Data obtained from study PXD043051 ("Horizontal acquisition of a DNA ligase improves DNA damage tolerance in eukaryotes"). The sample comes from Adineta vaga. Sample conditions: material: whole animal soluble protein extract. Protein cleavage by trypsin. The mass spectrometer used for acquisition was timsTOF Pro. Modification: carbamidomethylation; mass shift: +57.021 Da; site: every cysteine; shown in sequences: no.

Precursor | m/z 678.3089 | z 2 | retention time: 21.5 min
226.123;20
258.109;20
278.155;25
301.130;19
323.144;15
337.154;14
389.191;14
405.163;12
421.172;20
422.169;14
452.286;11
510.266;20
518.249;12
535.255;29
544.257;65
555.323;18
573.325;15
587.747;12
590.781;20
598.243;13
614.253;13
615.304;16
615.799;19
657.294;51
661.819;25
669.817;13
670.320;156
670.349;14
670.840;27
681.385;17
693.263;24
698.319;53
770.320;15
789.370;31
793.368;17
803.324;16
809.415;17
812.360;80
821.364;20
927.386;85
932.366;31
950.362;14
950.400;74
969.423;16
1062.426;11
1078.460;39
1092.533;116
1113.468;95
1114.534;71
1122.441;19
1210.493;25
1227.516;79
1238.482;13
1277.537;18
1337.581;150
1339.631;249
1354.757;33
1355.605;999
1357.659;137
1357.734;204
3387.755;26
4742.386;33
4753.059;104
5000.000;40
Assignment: KNWDNYEQMK
ID confidence: very strong
Mods: none; Error: +4.2 ppm; Share of listed intensity explained: 47%; Stretches of unproven order: M9-K10
Identified fragments: 226.123 -> b(2)-NH3 | 278.155 -> y(2) | 389.191 -> y(3)-NH3 | 535.255 -> y(4) | 544.257 -> b(4) | 614.253 -> y(9)++ | 698.319 -> y(5) | 793.368 -> a(6) | 812.360 -> y(6) | 821.364 -> b(6) | 927.386 -> y(7) | 950.400 -> b(7) | 1078.460 -> b(8) | 1113.468 -> y(8) | 1210.493 -> y(9)-NH3 | 1227.516 -> y(9) | 1355.605 -> p